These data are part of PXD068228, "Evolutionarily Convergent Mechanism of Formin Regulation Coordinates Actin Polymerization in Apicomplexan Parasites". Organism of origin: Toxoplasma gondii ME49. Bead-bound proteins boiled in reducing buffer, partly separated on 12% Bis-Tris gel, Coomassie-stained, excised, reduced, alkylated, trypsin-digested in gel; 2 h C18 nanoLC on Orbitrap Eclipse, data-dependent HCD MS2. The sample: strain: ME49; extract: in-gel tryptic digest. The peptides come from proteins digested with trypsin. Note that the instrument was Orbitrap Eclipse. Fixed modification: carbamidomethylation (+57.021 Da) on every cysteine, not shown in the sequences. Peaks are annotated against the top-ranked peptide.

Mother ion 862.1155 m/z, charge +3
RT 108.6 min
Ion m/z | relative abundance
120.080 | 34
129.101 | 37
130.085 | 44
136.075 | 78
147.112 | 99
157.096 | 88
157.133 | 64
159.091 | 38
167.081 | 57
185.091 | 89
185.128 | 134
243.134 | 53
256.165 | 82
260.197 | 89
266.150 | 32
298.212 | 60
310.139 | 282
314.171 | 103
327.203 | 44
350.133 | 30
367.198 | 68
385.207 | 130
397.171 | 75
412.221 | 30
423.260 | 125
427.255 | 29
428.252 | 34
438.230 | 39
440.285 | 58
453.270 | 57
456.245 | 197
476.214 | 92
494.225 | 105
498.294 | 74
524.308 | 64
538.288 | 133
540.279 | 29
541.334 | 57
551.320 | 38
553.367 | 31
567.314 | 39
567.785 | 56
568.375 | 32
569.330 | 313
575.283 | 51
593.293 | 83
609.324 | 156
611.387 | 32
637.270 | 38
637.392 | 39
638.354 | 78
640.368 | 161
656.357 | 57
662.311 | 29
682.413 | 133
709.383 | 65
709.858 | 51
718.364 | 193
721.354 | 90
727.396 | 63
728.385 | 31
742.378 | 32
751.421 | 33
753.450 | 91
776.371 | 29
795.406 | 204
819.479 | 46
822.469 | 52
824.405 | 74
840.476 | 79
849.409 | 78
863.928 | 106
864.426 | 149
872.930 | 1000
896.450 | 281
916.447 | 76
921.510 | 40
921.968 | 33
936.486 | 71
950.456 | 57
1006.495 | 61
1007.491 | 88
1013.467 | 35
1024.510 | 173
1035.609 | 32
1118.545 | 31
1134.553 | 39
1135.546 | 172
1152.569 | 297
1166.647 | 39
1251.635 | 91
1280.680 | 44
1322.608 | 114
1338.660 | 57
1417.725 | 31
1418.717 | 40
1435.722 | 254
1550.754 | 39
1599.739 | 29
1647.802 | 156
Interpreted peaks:
147.112,y(1)+
260.197,y(2)+
423.260,y(3)+
538.288,y(4)+
609.324,y(5)+
795.406,y(6)+
896.450,y(7)+
1024.510,y(8)+
1152.569,y(9)+
1251.635,y(10)+
1338.660,y(11)+
1435.722,y(12)+
718.364,y(12)++
1550.754,y(13)+
1647.802,y(14)+
824.405,y(14)++
872.930,y(15)++
916.447,y(16)++
185.128,b(2)+
298.212,b(3)+
427.255,b(4)+
498.294,b(5)+
569.330,b(6)+
682.413,b(7)+
753.450,b(8)+
840.476,b(9)+
129.101,y(1)-H2O+
130.085,y(1)-NH3+
1006.495,y(8)-H2O+
1007.491,y(8)-NH3+
1134.553,y(9)-H2O+
1135.546,y(9)-NH3+
567.785,y(9)-H2O++
863.928,y(15)-H2O++
551.320,b(6)-H2O+
822.469,b(9)-H2O+
157.133,a(2)+
541.334,a(6)+
157.096,SP-CO internal
167.081,SP-H2O internal
185.091,SP internal
243.134,LE internal
256.165,AAL internal
310.139,PPD internal
314.171,ALE internal
327.203,AALA internal
350.133,ADY internal
385.207,ALEA internal
397.171,SPPD internal
412.221,PSVQ internal
494.225,PPDPS internal
540.279,PSVQQ internal
593.293,PPDPSV internal
136.075,immonium Y
159.091,immonium W
864.426,y(15)-H2O++ isotope
Candidate: LALEAALASPPDPSVQQTWADYLK, 99%
PTMs: none
Calculated monoisotopic mass: 2583.3221 Da
Error: +1.0 ppm
Cleavages seen: 22 of 23
Species: Toxoplasma gondii
Observed mass: 2583.325 Da